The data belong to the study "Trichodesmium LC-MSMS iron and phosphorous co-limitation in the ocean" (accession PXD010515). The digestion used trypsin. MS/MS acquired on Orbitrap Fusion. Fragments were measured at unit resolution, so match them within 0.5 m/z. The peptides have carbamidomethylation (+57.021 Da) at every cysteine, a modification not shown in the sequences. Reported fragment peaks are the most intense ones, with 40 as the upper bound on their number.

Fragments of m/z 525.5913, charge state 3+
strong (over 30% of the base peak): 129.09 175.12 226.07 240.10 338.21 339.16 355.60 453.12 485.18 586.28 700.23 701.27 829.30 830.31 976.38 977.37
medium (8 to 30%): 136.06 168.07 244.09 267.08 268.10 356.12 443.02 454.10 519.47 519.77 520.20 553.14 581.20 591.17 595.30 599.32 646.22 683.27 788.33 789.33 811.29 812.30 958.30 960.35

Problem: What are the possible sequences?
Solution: QGVADKFENTFYR
Estimated confidence: confident

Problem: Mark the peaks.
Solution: 136.06 immonium Y, 168.07 b2-H2O, 175.12 y1, 267.08 b3-H2O, 268.10 b3-NH3, 338.21 y2, 356.12 b4, 453.12 b5-H2O, 485.18 y3, 519.77 prec-H2O+++, 553.14 y8++, 586.28 y4, 599.32 b6, 646.22 y10++, 683.27 y5-NH3, 700.23 y5, 811.29 y6-H2O, 829.30 y6, 830.31 y6 iso1, 976.38 y7, 977.37 y7 iso1

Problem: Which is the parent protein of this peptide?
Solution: DUF262 domain-containing protein (Tery_0598, Q118N2), residues 421 to 433.